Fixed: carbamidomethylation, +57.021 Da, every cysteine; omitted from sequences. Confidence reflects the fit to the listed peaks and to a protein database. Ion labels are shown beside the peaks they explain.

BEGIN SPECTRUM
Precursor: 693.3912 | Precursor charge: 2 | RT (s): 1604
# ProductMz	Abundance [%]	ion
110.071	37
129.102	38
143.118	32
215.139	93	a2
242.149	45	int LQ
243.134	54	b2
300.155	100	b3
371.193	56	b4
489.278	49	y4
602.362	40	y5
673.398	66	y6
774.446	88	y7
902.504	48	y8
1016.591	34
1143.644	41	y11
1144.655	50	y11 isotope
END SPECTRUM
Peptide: LEGALQTALSLNR
Match probability: 99%
Could also be: none
Mods: none
Calculated monoisotopic mass: 1384.7674 Da
Mass error: +0.3 ppm
Explained intensity: 84%
Cleavages seen: 8 of 12
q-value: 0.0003
Order not shown by the fragments: L1-E2, S10-R13

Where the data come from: Conditions of this sample: material: biological traces on historical clothing; extract: SDS-PAGE single band, trypsin digest. Protease: trypsin. Instrument used: Orbitrap Astral.